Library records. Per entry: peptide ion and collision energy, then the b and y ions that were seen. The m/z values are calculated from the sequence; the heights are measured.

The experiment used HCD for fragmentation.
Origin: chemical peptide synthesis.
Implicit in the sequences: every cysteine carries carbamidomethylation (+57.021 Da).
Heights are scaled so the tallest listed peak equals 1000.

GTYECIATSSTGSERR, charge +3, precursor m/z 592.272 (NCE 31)
159.076|60 [b2]
166.114|20 [y2²⁺]
175.119|30 [y1]
322.140|10 [b3]
331.220|50 [y2]
396.702|10 [y7²⁺]
440.218|50 [y8²⁺]
451.182|20 [b4]
490.741|130 [y9²⁺]
526.260|510 [y10²⁺]
582.802|370 [y11²⁺]
662.817|1000 [y12²⁺]
727.339|820 [y13²⁺]
808.870|540 [y14²⁺]
1051.513|10 [y10]

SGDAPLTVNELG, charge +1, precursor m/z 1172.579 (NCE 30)
145.061|134 [b2]
260.088|716 [b3]
331.125|880 [b4]
428.178|851 [b5]
541.262|746 [b6]
642.309|911 [b7]
741.378|925 [b8]
842.462|1000 [y8]
855.421|194 [b9]
984.463|612 [b10]

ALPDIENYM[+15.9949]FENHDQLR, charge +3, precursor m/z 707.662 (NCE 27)
185.128|200 [b2]
416.262|40 [y3]
531.289|80 [y4]
603.272|80 [y9²⁺]
684.804|120 [y10²⁺]
741.825|240 [y11²⁺]
782.390|80 [y6]
806.346|400 [y12²⁺]
862.888|480 [y13²⁺]
911.433|80 [y7]
920.402|360 [y14²⁺]
968.928|1000 [y15²⁺]
1058.501|80 [y8]

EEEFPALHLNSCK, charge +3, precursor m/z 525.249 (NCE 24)
259.092|20 [b2]
379.684|20 [y6²⁺]
436.226|20 [y7²⁺]
471.745|60 [y8²⁺]
508.218|10 [y4]
520.271|1000 [y9²⁺]
593.805|190 [y10²⁺]
621.302|20 [y5]
658.327|100 [y11²⁺]
758.361|30 [y6]
871.445|10 [y7]

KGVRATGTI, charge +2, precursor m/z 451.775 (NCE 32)
132.102|330 [y1]
233.150|150 [y2]
290.171|10 [y3]
307.193|20 [b6²⁺]
335.703|60 [b7²⁺]
386.227|230 [b8²⁺]
441.293|40 [b4]
512.330|20 [b5]
613.378|40 [b6]
618.357|60 [y6]
670.399|240 [b7]
717.425|110 [y7]
771.447|230 [b8]
774.447|1000 [y8]

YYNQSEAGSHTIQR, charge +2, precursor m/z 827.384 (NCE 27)
175.119|270 [y1]
303.178|370 [y2]
327.134|350 [b2]
441.177|450 [b3]
517.309|220 [y4]
654.368|250 [y5]
664.321|650 [y12²⁺]
741.400|250 [y6]
745.853|340 [y13²⁺]
798.422|590 [y7]
869.459|440 [y8]
998.501|470 [y9]
1085.533|1000 [y10]
1213.592|250 [y11]
1327.635|210 [y12]